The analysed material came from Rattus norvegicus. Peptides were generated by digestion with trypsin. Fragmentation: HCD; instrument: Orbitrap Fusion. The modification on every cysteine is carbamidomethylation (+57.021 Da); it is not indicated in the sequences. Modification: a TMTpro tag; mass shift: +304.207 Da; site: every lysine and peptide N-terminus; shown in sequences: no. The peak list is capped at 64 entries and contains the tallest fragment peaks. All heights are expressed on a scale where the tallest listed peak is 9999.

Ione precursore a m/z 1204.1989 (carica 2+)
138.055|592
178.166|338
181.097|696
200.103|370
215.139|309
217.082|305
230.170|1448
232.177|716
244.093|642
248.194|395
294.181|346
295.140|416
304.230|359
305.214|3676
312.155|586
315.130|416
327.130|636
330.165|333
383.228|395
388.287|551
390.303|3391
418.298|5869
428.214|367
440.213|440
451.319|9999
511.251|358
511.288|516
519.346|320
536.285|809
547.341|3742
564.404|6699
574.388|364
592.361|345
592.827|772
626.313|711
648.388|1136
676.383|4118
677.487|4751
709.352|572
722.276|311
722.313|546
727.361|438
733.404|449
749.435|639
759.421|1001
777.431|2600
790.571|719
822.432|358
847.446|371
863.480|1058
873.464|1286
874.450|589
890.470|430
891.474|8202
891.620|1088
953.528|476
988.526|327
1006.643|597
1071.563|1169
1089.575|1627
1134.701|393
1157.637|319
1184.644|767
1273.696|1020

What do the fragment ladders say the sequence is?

The neutral mass is 2406.383 Da for the 2+ precursor at m/z 1204.1989.

y ladder from the C-terminus, baseline water + proton = 19.018:
y1 451.319: +432.301 = K(+304.21)
y2 564.404: +113.085 = L/I
y3 677.487: +113.083 = L/I
y4 790.571: +113.084 = L/I
y5 891.620: +101.049 = T
y6 1006.643: +115.023 = D
y7 1134.701: +128.058 = Q
Spacing between the final y ion and MH+: 1272.69 = unidentified residues

Beginning at a proton (1.007), read the b ions from the N-terminus:
b1 418.298: +417.291 = L/I with the terminal +304.21
b2 547.341: +129.043 = E
b3 676.383: +129.042 = E
b4 777.431: +101.048 = T
b5 891.474: +114.043 = N
b6 988.526: +97.052 = P
b7 1089.575: +101.049 = T
b9 1273.696: +184.121 = possibly A + L/I

These singly charged ions give only part of the sequence: LEETNPT[gap 184.121]QDTLLLK. Leu and Ile weigh the same, so both are written L.

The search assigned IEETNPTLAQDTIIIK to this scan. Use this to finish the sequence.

184.121: LA, 184.121 by calculation
Total: 2406.387 Da calculated, 2406.383 Da from the precursor.

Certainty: confident, 99%
Matched peaks:
  451.32 y1
  564.40 y2
  677.49 y3
  790.57 y4
  891.62 y5
  1006.64 y6
  1134.70 y7
  418.30 b1
  547.34 b2
  676.38 b3
  777.43 b4
  891.47 b5
  988.53 b6
  1089.58 b7
  1273.70 b9
  759.42 b4-H2O
  873.46 b5-H2O
  874.45 b5-NH3
  1071.56 b7-H2O
  1184.64 b8-H2O
  390.30 a1
  519.35 a2
  648.39 a3
  749.44 a4
  863.48 a5
  200.10 internal AQ
  215.14 internal TL
  217.08 internal DT
  244.09 internal QD
  312.16 internal DTI-H2O
  315.13 internal AQD
  330.17 internal DTI
  383.23 internal PTLA
  428.21 internal LAQD
  511.29 internal PTLAQ
  626.31 internal PTLAQD
  305.21 cleaved tag